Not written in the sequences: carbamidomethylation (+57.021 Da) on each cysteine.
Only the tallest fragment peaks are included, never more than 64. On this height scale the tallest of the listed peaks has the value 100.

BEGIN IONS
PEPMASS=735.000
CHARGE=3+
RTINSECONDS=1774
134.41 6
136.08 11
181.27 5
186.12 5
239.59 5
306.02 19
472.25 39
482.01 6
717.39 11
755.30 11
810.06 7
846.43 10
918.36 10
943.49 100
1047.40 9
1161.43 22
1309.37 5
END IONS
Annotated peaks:
| m/z | ion |
|---|---|
| 136.08 | Imm-Y |
| 186.12 | internal-GK |
| 472.25 | y8^2+ |
| 717.39 | y6 |
| 755.30 | b7 |
| 846.43 | y7 |
| 918.36 | b8 |
| 943.49 | y8 |
| 1047.40 | b9 |
| 1161.43 | b10 |
Rank 1: SSEHENAYENVPEEEGKVR (prob. 0.90)
Mods: none; Elemental formula: C91H139N27O37; Monoisotopic mass: 2201.9825 Da; Share of listed intensity explained: 81%; Cleavages seen: 7 of 18; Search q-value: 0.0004; Taxon: Homo sapiens; Precursor neutral mass: 2201.978 Da; Residues whose order the peaks leave open: S1-A7, E14-R19

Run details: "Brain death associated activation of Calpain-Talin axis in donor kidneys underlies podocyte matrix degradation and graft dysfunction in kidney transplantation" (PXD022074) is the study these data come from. Origin (species): Homo sapiens. Cleaved with trypsin. Instrument = Q Exactive HF.